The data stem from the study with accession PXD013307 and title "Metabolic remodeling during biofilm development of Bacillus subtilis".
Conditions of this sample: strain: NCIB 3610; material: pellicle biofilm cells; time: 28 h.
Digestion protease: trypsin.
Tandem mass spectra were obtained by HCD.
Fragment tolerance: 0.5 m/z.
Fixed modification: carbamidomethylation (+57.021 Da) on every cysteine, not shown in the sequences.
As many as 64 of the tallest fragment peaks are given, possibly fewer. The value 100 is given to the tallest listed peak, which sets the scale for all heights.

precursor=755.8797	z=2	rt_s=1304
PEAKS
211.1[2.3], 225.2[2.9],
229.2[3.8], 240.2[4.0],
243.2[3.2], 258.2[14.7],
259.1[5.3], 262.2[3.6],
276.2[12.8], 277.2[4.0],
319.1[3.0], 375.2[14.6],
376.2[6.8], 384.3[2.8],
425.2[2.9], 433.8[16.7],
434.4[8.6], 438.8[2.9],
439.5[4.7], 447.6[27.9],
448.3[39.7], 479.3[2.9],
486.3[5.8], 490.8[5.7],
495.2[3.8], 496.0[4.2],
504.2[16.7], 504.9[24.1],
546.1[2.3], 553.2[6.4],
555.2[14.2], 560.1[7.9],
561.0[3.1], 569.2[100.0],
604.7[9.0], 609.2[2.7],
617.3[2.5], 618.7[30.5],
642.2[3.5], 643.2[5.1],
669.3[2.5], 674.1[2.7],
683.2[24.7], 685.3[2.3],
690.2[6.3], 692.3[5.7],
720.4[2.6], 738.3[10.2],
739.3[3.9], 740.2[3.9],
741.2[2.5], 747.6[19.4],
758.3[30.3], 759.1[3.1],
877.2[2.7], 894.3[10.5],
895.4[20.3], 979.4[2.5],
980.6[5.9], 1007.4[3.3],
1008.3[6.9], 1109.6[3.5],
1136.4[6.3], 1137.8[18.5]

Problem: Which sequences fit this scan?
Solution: RLNEEDHLEVEK
Confidence in the match: almost certain
Other contenders: n/a

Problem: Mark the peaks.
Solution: {"258.2": "y(2)-H2O", "276.2": "y(2)", "375.2": "y(3)", "384.3": "b(3)", "447.6": "b(7)^2", "495.2": "b(4)-H2O", "504.2": "y(4)", "555.2": "y(9)-H2O^2", "569.2": "b(9)^2", "617.3": "y(5)", "618.7": "b(10)^2", "642.2": "b(5)", "683.2": "b(11)^2", "740.2": "b(6)-NH3", "741.2": "b(6)-NH3 M+1", "747.6": "p-NH3^2", "877.2": "b(7)-NH3", "894.3": "b(7)", "979.4": "a(8)", "1007.4": "b(8)", "1136.4": "b(9)"}

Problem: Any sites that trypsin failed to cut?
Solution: Number missed: 1, directly after R1.

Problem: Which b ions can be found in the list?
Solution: b3, b5, b7, b8, b9, b10 and b11.

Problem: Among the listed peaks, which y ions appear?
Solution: y2, y3, y4 and y5.

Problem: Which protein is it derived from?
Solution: High-affinity zinc uptake system ATP-binding protein ZnuC (znuC, O34946), residues 109 to 120.